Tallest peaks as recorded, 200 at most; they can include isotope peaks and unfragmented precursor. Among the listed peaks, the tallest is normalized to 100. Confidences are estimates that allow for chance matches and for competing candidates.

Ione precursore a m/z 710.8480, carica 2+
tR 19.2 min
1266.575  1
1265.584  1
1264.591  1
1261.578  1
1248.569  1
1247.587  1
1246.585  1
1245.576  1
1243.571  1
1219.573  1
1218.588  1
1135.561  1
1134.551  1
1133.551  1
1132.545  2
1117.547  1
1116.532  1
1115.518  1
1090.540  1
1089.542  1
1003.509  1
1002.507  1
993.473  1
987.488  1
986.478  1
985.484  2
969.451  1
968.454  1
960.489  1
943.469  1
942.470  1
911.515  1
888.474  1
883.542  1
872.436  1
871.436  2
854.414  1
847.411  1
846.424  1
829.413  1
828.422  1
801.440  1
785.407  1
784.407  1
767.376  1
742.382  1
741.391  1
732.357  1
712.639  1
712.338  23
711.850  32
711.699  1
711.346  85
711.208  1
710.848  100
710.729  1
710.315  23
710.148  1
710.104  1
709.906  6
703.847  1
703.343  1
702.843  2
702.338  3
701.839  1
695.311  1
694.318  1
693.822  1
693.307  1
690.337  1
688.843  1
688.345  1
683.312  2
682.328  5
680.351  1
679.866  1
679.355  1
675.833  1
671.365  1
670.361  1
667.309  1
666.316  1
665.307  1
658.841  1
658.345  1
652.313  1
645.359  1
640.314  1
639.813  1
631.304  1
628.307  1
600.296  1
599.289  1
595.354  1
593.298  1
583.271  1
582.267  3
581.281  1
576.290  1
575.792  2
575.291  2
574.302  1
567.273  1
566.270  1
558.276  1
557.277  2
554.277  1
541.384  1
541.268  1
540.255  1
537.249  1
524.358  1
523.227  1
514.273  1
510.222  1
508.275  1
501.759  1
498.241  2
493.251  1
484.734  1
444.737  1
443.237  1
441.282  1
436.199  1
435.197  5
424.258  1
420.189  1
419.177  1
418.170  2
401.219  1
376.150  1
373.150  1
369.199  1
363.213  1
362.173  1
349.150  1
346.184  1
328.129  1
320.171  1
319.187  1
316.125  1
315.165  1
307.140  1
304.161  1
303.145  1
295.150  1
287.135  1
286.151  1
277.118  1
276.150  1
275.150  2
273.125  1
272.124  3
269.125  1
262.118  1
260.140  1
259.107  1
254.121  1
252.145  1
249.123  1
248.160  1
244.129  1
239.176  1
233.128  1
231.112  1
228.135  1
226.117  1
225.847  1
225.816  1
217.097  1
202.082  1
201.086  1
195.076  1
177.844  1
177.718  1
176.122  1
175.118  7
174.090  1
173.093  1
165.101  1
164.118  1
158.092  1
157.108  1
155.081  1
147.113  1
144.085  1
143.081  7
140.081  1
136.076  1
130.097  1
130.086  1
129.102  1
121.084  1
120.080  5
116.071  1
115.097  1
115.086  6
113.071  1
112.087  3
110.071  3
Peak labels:
- y1 +R, 175.12
- y2 +E, 304.16
- y4 +NR, 574.30
- y6 +NL, 801.44
- y6 2+, 401.22
- y7 +S, 888.47
- y7 2+, 444.74
- y8 +N, 1002.51
- y8 2+, 501.76
- y9 2+ +F, 575.29
- y10 2+ +E, 639.81
- b2 +AA, 143.08
- b3 +E, 272.12
- b10, 1117.55
- b11 +E, 1246.59
- y1-H2O, 157.11
- y1-NH3, 158.09
- y2-H2O, 286.15
- y2-NH3, 287.14
- y3-NH3, 443.24
- y4-NH3, 557.28
- y5-NH3, 670.36
- y6-NH3, 784.41
- y7-NH3, 871.44
- y8-NH3, 985.48
- y8-NH3 2+, 493.25
- y9-NH3, 1132.55
- y10-NH3, 1261.58
- y10-NH3 2+, 631.30
- a2, 115.09
- a3, 244.13
- a10, 1089.54
- a11, 1218.59
- prec-H2O 2+, 701.84
- prec-NH3 2+, 702.34
- prec 2+, 710.85
- int AE-CO, 173.09
- int AE, 201.09
- int NS, 202.08
- int NL, 228.14
- int EF-CO, 249.12
- int EF-H2O, 259.11
- int FN, 262.12
- int EF, 277.12
- int SNL, 315.17
- int NSN, 316.13
- int FNS, 349.15
- immonium R-NH3, 112.09
- immonium F, 120.08
- immonium F 13C, 121.08
- b2 13C, 144.09
- y1 13C, 176.12
- b3 13C, 273.13
- y4-NH3 13C, 558.28
- y9 2+ 13C, 575.79
- y9 2+ 13C2, 576.29
- y10 2+ 13C, 640.31
- y5-NH3 13C, 671.37
- prec-NH3 2+ 13C, 702.84
- prec-NH3 2+ 13C2, 703.34
- prec-NH3 2+ 13C3, 703.85
- prec 2+ 13C, 711.35
- prec 2+ 13C2, 711.85
- y6-NH3 13C, 785.41
- y7-NH3 13C, 872.44
- y8 13C, 1003.51
- a10 13C, 1090.54
- y9-NH3 13C, 1133.55
- y9-NH3 13C2, 1134.55
- y9-NH3 13C3, 1135.56
- b11 13C, 1247.59
Peptide matches: {"AAEFNSNLNRER": "99%"}
Modified residues: none; Calculated mass: 1419.6855 Da; Mass error: -2.8 ppm; Share of listed intensity explained: 70%; Cleavages seen: 8 of 11; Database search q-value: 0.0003; Protein: PHD finger protein 10 (PHF10, Q8WUB8); Protein positions: 207-218; Organism: Homo sapiens; Observed mass: 1419.681 Da

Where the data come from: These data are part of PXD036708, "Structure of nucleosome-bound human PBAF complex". Taxon: Homo sapiens. Experimental condition: strain: Expi293F; material: purified recombinant PBAF complex bound to acetylated nucleosome; treatment: DSS cross-linking with ADP-BeF3. The digestion used trypsin. These are HCD spectra acquired on Q Exactive.